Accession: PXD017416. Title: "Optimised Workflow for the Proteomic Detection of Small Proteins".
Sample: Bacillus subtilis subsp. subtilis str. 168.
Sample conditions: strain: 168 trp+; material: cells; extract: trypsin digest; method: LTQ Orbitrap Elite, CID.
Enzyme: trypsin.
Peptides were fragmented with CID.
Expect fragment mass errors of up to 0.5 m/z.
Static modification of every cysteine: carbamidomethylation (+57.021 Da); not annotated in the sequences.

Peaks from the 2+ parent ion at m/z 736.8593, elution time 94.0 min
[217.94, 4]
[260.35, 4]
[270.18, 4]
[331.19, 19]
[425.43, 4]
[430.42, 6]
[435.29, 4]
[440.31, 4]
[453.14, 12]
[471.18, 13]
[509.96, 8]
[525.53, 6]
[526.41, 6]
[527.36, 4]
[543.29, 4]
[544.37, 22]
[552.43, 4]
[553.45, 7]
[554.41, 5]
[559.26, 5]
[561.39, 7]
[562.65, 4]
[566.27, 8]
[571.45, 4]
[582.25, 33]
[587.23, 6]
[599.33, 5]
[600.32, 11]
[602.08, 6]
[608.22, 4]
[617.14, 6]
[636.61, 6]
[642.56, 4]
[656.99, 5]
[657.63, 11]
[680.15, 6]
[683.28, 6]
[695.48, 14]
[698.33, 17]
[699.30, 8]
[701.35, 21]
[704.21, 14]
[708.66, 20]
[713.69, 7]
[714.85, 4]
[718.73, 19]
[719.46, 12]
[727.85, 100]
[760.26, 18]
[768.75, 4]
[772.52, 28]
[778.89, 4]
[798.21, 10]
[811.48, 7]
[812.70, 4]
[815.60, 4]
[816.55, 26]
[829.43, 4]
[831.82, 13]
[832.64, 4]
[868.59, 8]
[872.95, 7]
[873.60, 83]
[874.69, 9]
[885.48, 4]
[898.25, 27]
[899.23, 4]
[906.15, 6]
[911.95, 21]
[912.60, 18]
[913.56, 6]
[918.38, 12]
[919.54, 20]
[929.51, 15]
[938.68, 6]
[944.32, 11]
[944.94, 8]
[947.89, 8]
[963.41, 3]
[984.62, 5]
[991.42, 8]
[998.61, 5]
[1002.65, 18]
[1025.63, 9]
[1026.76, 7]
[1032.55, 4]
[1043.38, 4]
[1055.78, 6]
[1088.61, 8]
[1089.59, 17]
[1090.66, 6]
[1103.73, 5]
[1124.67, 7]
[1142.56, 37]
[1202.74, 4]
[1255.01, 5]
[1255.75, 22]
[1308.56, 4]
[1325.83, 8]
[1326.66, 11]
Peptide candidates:
  [-17.0265]-QEETETDLNVLAK (99%)
Formula: C62H101N15O26 | Precursor mass error: -0.1 ppm | Intensity explained: 49% | Source protein: Uncharacterized protein YjoA (yjoA, O34334) | Location: 71-83 | Taxon: Bacillus subtilis | Order not shown by the fragments: Q1-E3
Peak labels:
ion	m/z
y3+	331.19
y4+	430.42
b4-H2O+	453.14
b4+	471.18
y5+	544.37
b5-H2O+	582.25
b5+	600.32
y6+	657.63
b6-H2O+	683.28
b6+	701.35
prec-H2O++	727.85
y7+	772.52
b7-H2O+	798.21
b7+	816.55
y8+	873.60
y8+ M+1	874.69
b8+	929.51
y9-H2O+	984.62
y9+	1002.65
b9-H2O+	1025.63
b9-H2O+ M+1	1026.76
b9+	1043.38
y10+	1103.73
b10-H2O+	1124.67
b10+	1142.56
b11+	1255.75
b12+	1326.66